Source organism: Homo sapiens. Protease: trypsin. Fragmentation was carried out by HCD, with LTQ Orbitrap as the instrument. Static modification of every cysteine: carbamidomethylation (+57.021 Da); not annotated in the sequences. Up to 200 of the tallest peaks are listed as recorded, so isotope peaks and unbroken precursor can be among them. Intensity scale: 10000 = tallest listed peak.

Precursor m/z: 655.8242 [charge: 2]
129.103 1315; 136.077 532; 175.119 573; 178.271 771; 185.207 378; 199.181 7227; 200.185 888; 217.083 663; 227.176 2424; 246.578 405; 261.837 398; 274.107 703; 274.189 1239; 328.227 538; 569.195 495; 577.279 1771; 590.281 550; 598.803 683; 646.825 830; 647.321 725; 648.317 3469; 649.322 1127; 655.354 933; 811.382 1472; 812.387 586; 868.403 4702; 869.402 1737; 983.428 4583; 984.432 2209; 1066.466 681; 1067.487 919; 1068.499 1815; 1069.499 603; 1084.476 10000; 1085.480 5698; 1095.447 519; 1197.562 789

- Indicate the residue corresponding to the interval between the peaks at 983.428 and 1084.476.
  With a residue mass of 101.048, threonine (T) matches the gap of 101.048.

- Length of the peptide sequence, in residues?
  11 residues.

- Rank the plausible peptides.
  LLTDGYACE[Methyl]VR
Conf.: 0.90
Other candidates: none found

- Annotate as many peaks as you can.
  y(1) = 175.119; y(2) = 274.189; y(4) = 577.279; y(5) = 648.317; y(6) = 811.382; y(7) = 868.403; y(8) = 983.428; y(9) = 1084.476; y(10) = 1197.562; b(2) = 227.176; b(3) = 328.227; y(9)-H2O = 1066.466; y(10)-H2O 2+ = 590.281; a(2) = 199.181; precursor-H2O 2+ = 646.825; internal TD = 217.083; internal TDG = 274.107; imm. Y = 136.077; a(2) M+1 = 200.185; precursor-H2O 2+ M+1 = 647.321; y(5) M+1 = 649.322; y(6) M+1 = 812.387; y(7) M+1 = 869.402; y(8) M+1 = 984.432; y(9) M+1 = 1085.480

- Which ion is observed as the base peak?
  Identity of m/z 1084.476: y(9) - the last 9 residues (TDGYACEVR), charge 1+.

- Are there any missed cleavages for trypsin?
  Zero missed sites.